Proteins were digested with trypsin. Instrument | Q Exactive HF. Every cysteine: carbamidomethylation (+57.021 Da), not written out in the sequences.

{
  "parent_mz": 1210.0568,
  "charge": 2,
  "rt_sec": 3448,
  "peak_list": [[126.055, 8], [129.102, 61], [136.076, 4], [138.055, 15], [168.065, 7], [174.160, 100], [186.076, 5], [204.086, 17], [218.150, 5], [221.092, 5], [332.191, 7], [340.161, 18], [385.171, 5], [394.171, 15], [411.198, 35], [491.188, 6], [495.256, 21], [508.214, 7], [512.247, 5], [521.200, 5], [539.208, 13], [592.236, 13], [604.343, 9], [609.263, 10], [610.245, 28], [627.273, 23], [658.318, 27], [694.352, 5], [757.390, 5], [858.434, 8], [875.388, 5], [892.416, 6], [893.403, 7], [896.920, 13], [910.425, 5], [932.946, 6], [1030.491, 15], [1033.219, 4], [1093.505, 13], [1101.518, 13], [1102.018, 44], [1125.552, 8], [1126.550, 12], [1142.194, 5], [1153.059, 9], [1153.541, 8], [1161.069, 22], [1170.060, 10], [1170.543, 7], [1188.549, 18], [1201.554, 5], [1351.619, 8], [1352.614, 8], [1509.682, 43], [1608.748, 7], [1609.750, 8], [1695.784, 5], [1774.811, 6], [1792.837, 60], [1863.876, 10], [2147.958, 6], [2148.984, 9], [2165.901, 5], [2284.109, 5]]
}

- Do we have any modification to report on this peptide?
  Yes, the peptide carries deamidation on N1.

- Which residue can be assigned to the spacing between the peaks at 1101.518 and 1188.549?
  A residue mass of 87.032, that of serine (S), matches the observed gap of 87.031.

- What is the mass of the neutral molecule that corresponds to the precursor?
  With 1.00728 as the proton mass, (m/z − 1.00728) × 2 = 2418.099 Da.

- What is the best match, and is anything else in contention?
  N[Deamidated]TPAGNAPSVGTYSAGDTVYYNAK
Assignment confidence: 0.95

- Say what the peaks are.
  y2 (218.150) | y3 (332.191) | y4 (495.256) | y5 (658.318) | y6 (757.390) | y7 (858.434) | y9 (1030.491) | y10 (1101.518) | y11 (1188.549) | y12 (1351.619) | y14 (1509.682) | y15 (1608.748) | y16 (1695.784) | y17 (1792.837) | y17++ (896.920) | y18 (1863.876) | y22++ (1102.018) | b4 (385.171) | b7 (627.273) | b10 (910.425) | y1-H2O (129.102) | y11-H2O (1170.543) | y17-H2O (1774.811) | y22-NH3++ (1093.505) | b6-NH3 (539.208) | b7-H2O (609.263) | b7-NH3 (610.245) | b10-H2O (892.416) | b10-NH3 (893.403) | int. PAGN (340.161) | int. PAGNA (411.198) | imm(Y) (136.076) | y12 isotope (1352.614) | y15 isotope (1609.750)

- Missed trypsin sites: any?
  There are none.

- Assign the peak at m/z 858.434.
  The ion at m/z 858.434 is y7, corresponding to the last 7 residues (TVYYNAK), charge 1+.

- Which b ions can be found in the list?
  b4, b7 and b10.